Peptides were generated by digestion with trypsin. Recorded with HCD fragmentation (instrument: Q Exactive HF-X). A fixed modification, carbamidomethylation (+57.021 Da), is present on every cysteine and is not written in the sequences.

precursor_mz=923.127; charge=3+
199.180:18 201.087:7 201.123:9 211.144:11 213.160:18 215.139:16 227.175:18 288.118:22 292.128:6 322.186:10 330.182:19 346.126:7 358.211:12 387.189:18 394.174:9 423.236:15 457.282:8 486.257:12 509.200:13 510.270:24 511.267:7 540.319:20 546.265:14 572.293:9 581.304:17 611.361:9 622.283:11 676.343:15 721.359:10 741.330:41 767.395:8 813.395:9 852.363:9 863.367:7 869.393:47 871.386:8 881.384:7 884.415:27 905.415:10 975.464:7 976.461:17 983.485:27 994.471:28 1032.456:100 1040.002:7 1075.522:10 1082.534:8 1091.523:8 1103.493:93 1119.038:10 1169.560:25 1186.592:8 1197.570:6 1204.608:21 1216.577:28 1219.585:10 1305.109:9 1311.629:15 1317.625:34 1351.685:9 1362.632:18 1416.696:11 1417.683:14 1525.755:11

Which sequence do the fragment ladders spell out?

The neutral mass calculated from the precursor m/z 923.127 and charge 3+ is 2766.359 Da.

y ladder, read from the C-terminal end, beginning with water plus a proton (19.018):
y2 322.186: +303.168 = a gap (could be F + R, in either order)
y3 423.236: +101.050 = T
y4 510.270: +87.034 = S
y5 581.304: +71.034 = A
y6 741.330: +160.026 = C(+57.02)
y7 869.393: +128.063 = Q
y8 1032.456: +163.063 = Y
y9 1103.493: +71.037 = A
y10 1216.577: +113.084 = L/I
y11 1317.625: +101.048 = T
y12 1416.696: +99.071 = V
Final y -> MH+: 1350.67 = a stretch of undetermined residues

Reading from the N-terminal end, the b series starts at a proton (1.007):
b2 227.175: +226.168 = a mass that would fit L/I + L/I
b? 572.293: +345.118 = a stretch of undetermined residues
b? 994.471: +422.178 = a stretch of undetermined residues
b? 1091.523: +97.052 = P
b? 1204.608: +113.085 = L/I
b? 1351.685: +147.077 = F

That gives <gap 226.168><gap 345.118><gap 422.178>PLFVTLAYQCAST<gap 303.168>; these steps do not settle the rest. Leu and Ile weigh the same, so both are written L.

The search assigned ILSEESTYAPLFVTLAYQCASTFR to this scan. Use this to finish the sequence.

The gap of 226.168 is IL, calculated 226.168.
The gap of 345.118 is SEE, calculated 345.117.
The gap of 422.178 is STYA, calculated 422.180.
The gap of 303.168 is FR, calculated 303.170.
The peptide's calculated mass is 2766.357 Da.

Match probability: 99%
Annotated peaks: {"199.180": "a2", "201.123": "int. LS", "211.144": "int. PL", "215.139": "int. TL", "227.175": "b2", "292.128": "int. YQ", "322.186": "y2", "346.126": "int. SEE", "358.211": "int. PLF", "423.236": "y3", "457.282": "int. PLFV", "510.270": "y4", "572.293": "b5", "581.304": "y5", "741.330": "y6", "852.363": "y7-NH3", "869.393": "y7", "976.461": "b9-H2O", "994.471": "b9", "1032.456": "y8", "1091.523": "b10", "1103.493": "y9", "1186.592": "b11-H2O", "1204.608": "b11", "1216.577": "y10", "1317.625": "y11", "1351.685": "b12", "1416.696": "y12"}